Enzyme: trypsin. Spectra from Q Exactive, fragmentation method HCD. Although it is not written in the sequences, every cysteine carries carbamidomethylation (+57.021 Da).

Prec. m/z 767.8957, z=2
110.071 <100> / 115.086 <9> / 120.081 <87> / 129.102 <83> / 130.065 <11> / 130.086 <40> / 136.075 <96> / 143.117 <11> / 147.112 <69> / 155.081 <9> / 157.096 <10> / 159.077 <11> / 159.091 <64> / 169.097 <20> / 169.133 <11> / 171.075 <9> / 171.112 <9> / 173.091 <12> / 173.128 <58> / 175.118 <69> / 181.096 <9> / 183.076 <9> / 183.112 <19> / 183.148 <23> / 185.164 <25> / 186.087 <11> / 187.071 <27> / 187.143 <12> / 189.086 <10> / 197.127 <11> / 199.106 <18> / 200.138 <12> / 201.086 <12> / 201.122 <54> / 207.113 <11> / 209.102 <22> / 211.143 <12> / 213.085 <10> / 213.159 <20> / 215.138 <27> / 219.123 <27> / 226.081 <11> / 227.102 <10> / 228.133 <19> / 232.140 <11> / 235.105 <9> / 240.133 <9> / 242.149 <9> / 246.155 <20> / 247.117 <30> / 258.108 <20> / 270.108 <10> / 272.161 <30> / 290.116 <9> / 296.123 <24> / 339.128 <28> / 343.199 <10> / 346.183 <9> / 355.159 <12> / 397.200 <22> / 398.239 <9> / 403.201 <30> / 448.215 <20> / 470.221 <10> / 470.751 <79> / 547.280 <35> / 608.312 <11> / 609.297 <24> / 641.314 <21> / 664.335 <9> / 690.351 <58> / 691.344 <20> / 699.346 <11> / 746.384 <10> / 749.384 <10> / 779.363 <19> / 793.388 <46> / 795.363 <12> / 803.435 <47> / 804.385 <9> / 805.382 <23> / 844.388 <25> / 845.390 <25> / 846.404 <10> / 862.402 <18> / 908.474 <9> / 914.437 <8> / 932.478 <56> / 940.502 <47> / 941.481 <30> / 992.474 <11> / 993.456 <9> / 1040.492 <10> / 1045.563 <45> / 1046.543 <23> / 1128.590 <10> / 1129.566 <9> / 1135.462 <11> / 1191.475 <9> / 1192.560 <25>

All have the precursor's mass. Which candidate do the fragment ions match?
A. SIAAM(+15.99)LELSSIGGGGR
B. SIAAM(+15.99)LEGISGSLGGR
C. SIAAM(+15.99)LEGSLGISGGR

The answer is A. Counting the matched b and y ions gives 11 for A, 8 for B and 8 for C.

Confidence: high
Fragment annotation: 173.128 [a2]; 175.118 [y1]; 183.112 [b2-H2O]; 201.122 [b2]; 228.133 [int IGG]; 232.140 [y2]; 272.161 [b3]; 290.116 [int AAM(+15.99)]; 343.199 [b4]; 346.183 [y4]; 403.201 [y5]; 690.351 [y8]; 803.435 [y9]; 932.478 [b9]; 1045.563 [y11]